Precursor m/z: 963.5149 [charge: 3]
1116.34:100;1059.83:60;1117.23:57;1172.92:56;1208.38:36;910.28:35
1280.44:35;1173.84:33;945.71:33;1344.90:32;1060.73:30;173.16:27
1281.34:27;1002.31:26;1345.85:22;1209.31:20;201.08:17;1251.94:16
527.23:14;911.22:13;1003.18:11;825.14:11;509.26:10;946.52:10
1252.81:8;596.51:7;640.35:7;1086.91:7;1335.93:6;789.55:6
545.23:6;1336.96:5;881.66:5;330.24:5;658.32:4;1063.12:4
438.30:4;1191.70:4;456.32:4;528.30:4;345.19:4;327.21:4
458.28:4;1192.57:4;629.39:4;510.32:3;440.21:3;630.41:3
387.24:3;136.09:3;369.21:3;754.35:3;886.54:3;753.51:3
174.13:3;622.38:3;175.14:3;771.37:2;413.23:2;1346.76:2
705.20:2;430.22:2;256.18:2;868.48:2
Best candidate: SIEGSAILDIAGLAAVTDNRYEPLMLR
ID confidence: 0.99
Modifications: none
Precursor error: +4.0 ppm
Organism: Mus musculus
Observed mass: 2887.523 Da
Fragment ions:
m/z 629.39: y5
m/z 1191.70: y9
m/z 596.51: y9++
m/z 789.55: y13++
m/z 825.14: y14++
m/z 881.66: y15++
m/z 910.28: y16++
m/z 945.71: y17++
m/z 1002.31: y18++
m/z 1059.83: y19++
m/z 1116.34: y20++
m/z 1172.92: y21++
m/z 1208.38: y22++
m/z 1251.94: y23++
m/z 1280.44: y24++
m/z 1344.90: y25++
m/z 201.08: b2
m/z 330.24: b3
m/z 387.24: b4
m/z 545.23: b6
m/z 658.32: b7
m/z 771.37: b8
m/z 886.54: b9
m/z 369.21: b4-H2O
m/z 456.32: b5-H2O
m/z 527.23: b6-H2O
m/z 640.35: b7-H2O
m/z 753.51: b8-H2O
m/z 868.48: b9-H2O
m/z 173.16: a2
m/z 136.09: imm(Y)
m/z 528.30: b6-H2O isotope
m/z 1192.57: y9 isotope

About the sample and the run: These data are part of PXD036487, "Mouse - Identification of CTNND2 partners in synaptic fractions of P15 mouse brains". Sample from Mus musculus. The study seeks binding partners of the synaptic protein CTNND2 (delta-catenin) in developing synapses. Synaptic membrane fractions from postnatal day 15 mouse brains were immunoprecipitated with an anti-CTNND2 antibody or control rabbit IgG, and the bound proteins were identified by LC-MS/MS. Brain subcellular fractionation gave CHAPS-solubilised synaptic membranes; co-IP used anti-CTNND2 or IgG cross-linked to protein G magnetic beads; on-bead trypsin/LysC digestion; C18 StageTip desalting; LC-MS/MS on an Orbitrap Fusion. Conditions of this sample: strain: Swiss; material: brain synaptic membrane fraction; time: postnatal day 15. The proteins underwent trypsin digestion. Acquisition: HCD on Orbitrap Fusion. Low-resolution MS/MS; allow 0.5 m/z on fragment masses.